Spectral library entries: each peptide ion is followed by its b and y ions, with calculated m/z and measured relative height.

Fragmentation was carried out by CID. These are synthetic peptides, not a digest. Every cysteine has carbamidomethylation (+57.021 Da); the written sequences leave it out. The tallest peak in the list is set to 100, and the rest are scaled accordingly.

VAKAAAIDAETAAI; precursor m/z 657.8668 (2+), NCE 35
203.1390:6 y2
274.1761:4 y3
299.2078:4 b3
313.2052:2 b7++
370.2449:6 b4
375.2238:7 y4
406.2372:1 b9++
441.2820:17 b5
504.2664:5 y5
512.3191:36 b6
521.2824:12 b11++
556.8010:48 b12++
572.8140:2 y12++
575.3035:7 y6
592.3195:71 b13++
608.3326:1 y13++
625.4032:100 b7
690.3304:25 y7
740.4301:21 b8
803.4146:12 y8
811.4672:15 b9
874.4517:8 y9
940.5098:21 b10
945.4888:3 y10
1016.5259:3 y11
1041.5575:16 b11
1112.5946:40 b12
1144.6208:2 y12
1183.6317:14 b13

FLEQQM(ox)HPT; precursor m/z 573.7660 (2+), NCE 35
217.1183:17 y2
251.1099:2 y4++
261.1598:24 b2
315.1392:4 y5++
354.1772:13 y3
379.1685:2 y6++
390.2024:18 b3
443.6898:29 y7++
465.7105:8 b7++
500.2318:56 y8++
501.2126:36 y4
514.2369:100 b8++
518.2609:22 b4
629.2712:25 y5
646.3195:9 b5
757.3298:24 y6
793.3549:5 b6
886.3723:88 y7
930.4138:15 b7
999.4564:2 y8
1027.4666:3 b8

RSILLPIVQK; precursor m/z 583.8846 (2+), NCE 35
244.1404:14 b2
275.1714:16 y2
292.2000:2 b5++
340.7263:29 b6++
349.2340:1 y6++
357.2245:7 b3
374.2398:24 y3
397.2683:3 b7++
405.7760:1 y7++
446.8026:10 b8++
470.3085:65 b4
487.3239:5 y4
510.8318:8 b9++
583.3926:1 b5
584.3766:1 y5
680.4454:5 b6
697.4607:12 y6
793.5294:85 b7
810.5447:6 y7
892.5978:100 b8
923.6288:3 y8
1010.6608:14 y9
1020.6564:59 b9

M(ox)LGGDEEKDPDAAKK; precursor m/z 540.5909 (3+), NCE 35
147.1128:1 y1
209.1446:1 y4++
261.1267:9 b2
266.6581:1 y5++
275.2078:1 y2
315.1845:21 y6++
318.1482:1 b3
346.2449:1 y3
372.6980:3 y7++
375.1697:1 b4
417.2820:5 y4
436.7455:4 y8++
438.6920:1 b8++
490.1966:6 b5
496.2055:12 b9++
501.2667:6 y9++
532.3090:19 y5
565.7880:4 y10++
602.2454:5 b11++
619.2392:3 b6
629.3617:13 y6
651.8123:7 y12++
673.2825:2 b13++
680.3230:100 y13++
736.8650:14 y14++
737.3300:14 b14++
744.3887:3 y7
748.2818:2 b7
872.4836:1 y8
876.3768:1 b8
991.4037:9 b9
1001.5262:1 y9
1274.5205:1 b12
1345.5576:1 b13

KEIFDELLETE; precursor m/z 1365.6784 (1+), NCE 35
491.2348:1 y4
518.2973:2 b4
604.3188:1 y5
633.3243:15 b5
733.3615:1 y6
762.3668:11 b6
848.3884:2 y7
875.4509:33 b7
988.5350:61 b8
995.4568:1 y8
1108.5409:1 y9
1117.5775:100 b9
1218.6252:67 b10
1237.5835:1 y10

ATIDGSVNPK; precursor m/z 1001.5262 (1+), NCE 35
358.2085:26 y3
401.2031:2 b4
457.2769:8 y4
458.2245:2 b5
544.3090:5 y5
545.2566:3 b6
601.3304:100 y6
644.3250:4 b7
716.3574:18 y7
758.3679:19 b8
829.4414:7 y8
855.4207:3 b9
930.4891:2 y9

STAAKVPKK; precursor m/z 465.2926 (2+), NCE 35
147.1128:17 y1
189.0870:9 b2
230.1317:1 b5++
260.1241:13 b3
275.2078:3 y2
300.2156:5 y5++
328.1923:3 b7++
331.1612:28 b4
371.2527:38 y7++
372.2605:45 y3
392.2398:8 b8++
421.7766:24 y8++
459.2562:100 b5
471.3289:15 y4
558.3246:87 b6
599.4239:21 y5
655.3774:6 b7
670.4610:24 y6
741.4981:21 y7
783.4723:38 b8
842.5458:1 y8

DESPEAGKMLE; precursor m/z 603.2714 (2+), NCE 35
245.0768:13 b2
261.1445:12 y2
289.1544:2 y5++
332.1089:5 b3
389.1942:3 y7++
392.1850:3 y3
429.1616:4 b4
473.2028:13 b9++
481.2366:16 y9++
520.2800:32 y4
529.7448:100 b10++
545.7579:67 y10++
558.2042:7 b5
577.3014:17 y5
629.2413:5 b6
648.3385:5 y6
686.2628:5 b7
777.3811:3 y7
814.3577:5 b8
874.4339:15 y8
945.3982:23 b9
961.4659:12 y9
1058.4823:44 b10
1090.5085:1 y10

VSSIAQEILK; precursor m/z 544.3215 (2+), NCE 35
187.1077:15 b2
260.1969:10 y2
274.1397:3 b3
315.6947:1 y5++
351.2133:3 y6++
373.2809:6 y3
387.2238:9 b4
407.7553:1 y7++
451.2713:22 y8++
458.2609:9 b5
494.7873:9 y9++
502.3235:14 y4
586.3195:4 b6
630.3821:35 y5
701.4192:100 y6
715.3621:3 b7
814.5033:19 y7
828.4462:8 b8
901.5353:72 y8
941.5302:11 b9
988.5673:11 y9

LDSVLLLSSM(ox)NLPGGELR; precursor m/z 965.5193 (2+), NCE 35
288.2030:2 y2
316.1503:1 b3
415.2187:1 b4
417.2456:1 y3
474.2671:2 y4
501.7555:1 y9++
528.3028:1 b5
531.2885:2 y5
545.2715:1 y10++
628.3413:100 y6
641.3868:4 b6
645.3295:1 y12++
701.8716:1 y13++
741.4254:6 y7
754.4709:4 b7
758.4136:1 y14++
807.9478:1 y15++
841.5029:1 b8
855.4683:6 y8
928.5350:1 b9
1002.5037:4 y9
1075.5704:2 b10
1089.5358:9 y10
1176.5677:19 y11
1189.6133:4 b11
1289.6519:7 y12
1302.6974:41 b12
1399.7501:1 b13
1402.7358:3 y13
1456.7716:1 b14
1513.7931:1 b15
1515.8199:1 y14
1614.8883:1 y15
1642.8357:2 b16
1701.9204:1 y16
1755.9197:1 b17

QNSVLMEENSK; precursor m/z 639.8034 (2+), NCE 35
234.1448:2 y2
243.1088:6 b2
330.1408:8 b3
348.1878:12 y3
369.1603:1 y6++
429.2092:7 b4
475.2366:8 y8++
477.2303:26 y4
518.7526:6 y9++
542.2933:8 b5
575.7740:66 y10++
606.2729:60 y5
673.3338:2 b6
737.3134:75 y6
802.3763:4 b7
850.3975:100 y7
931.4189:4 b8
949.4659:17 y8
1036.4979:26 y9
1045.4619:1 b9
1132.4939:2 b10
1150.5409:2 y10